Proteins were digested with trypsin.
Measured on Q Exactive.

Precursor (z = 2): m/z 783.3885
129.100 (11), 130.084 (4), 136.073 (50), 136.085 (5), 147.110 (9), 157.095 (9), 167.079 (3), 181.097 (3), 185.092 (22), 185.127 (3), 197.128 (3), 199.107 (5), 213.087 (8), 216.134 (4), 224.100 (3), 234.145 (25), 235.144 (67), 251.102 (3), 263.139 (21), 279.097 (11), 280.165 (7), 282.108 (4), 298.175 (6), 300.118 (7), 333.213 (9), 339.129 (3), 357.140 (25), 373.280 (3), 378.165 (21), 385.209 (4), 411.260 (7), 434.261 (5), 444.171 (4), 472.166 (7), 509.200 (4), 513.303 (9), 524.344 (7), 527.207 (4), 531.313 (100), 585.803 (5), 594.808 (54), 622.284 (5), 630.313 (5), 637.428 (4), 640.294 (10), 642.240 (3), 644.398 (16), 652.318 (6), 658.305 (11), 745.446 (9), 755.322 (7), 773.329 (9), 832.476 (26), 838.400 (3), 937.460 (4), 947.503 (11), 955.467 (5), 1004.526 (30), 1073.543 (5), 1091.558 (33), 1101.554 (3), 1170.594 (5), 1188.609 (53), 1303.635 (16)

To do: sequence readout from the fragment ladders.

Converting the precursor at m/z 783.3885 (2+) to neutral mass gives 1564.762 Da.

Series: y; read from: C-terminus; start: water plus a proton (19.018):
y1 147.110: +128.092 = K
y2 234.145: +87.035 = S
y3 333.213: +99.068 = V
y4 434.261: +101.048 = T
y5 531.313: +97.052 = P
y6 644.398: +113.085 = L/I
y7 745.446: +101.048 = T
y8 832.476: +87.030 = S
y9 947.503: +115.027 = D
y10 1004.526: +57.023 = G
y11 1091.558: +87.032 = S
y12 1188.609: +97.051 = P
y13 1303.635: +115.026 = D
Gap between the last y ion and the whole peptide (MH+): 262.13 = a gap that may be V + Y (this step gives no order)

b ladder, read from the N-terminal end, beginning with a proton (1.007):
b2 263.139: +262.132 = a gap that may be V + Y (this step gives no order)
b3 378.165: +115.026 = D

What the steps support is <262.132>DPSGDSTLPTVSK; they leave the rest open. Leu and Ile weigh the same, so both are written L.

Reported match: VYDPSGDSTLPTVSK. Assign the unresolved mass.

The gap of 262.132 is VY, calculated 262.132.
Total: 1564.762 Da calculated, 1564.762 Da from the precursor.

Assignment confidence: 0.99
Ions assigned: 147.110 = y1, 234.145 = y2, 333.213 = y3, 434.261 = y4, 531.313 = y5, 644.398 = y6, 745.446 = y7, 832.476 = y8, 947.503 = y9, 1004.526 = y10, 1091.558 = y11, 1188.609 = y12, 594.808 = y12 2+, 1303.635 = y13, 652.318 = y13 2+, 263.139 = b2, 378.165 = b3, 130.084 = y1-NH3, 216.134 = y2-H2O, 513.303 = y5-H2O, 1073.543 = y11-H2O, 1170.594 = y12-H2O, 585.803 = y12-H2O 2+, 235.144 = a2, 181.097 = internal-PT-H2O, 185.092 = internal-PS, 199.107 = internal-PT, 213.087 = internal-DP, 251.102 = internal-YD-CO, 279.097 = internal-YD, 280.165 = internal-PTV-H2O, 282.108 = internal-DPS-H2O, 298.175 = internal-PTV, 300.118 = internal-DPS, 357.140 = internal-DPSG, 385.209 = internal-PTVS, 411.260 = internal-LPTV, 444.171 = internal-PSGDS, 136.073 = Y immonium